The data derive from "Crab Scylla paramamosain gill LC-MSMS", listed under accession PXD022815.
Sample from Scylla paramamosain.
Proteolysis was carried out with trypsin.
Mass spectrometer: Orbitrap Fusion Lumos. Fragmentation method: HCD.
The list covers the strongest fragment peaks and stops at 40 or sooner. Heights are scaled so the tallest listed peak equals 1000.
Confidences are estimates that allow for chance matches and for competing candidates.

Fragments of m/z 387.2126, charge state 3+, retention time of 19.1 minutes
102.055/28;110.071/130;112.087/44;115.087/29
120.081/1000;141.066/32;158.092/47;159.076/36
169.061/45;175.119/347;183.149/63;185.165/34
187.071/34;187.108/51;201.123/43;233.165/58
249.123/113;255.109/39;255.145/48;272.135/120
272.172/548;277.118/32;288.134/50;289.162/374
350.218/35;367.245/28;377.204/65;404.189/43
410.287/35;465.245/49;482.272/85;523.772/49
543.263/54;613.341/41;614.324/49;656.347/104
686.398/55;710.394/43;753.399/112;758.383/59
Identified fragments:
102.055	imm. E
112.087	imm. R-17
120.081	imm. F
158.092	y1-17
175.119	y1
233.165	a2
249.123	int(FE-28)
272.135	y2-17
277.118	int(FE)
289.162	y2
367.245	int(PLR)
377.204	y6-17^2+
404.189	y3
482.272	int(PLRD)
523.772	y8^2+
543.263	y4-17
656.347	y5-17
753.399	y6-17
Potential peptides:
* IFEPLRDNR 0.98
Modifications: none
Chemical formula: C51H82N16O15
Calculated mass: 1158.6146 Da
Mass error: +1.2 ppm
Explained intensity: 64%
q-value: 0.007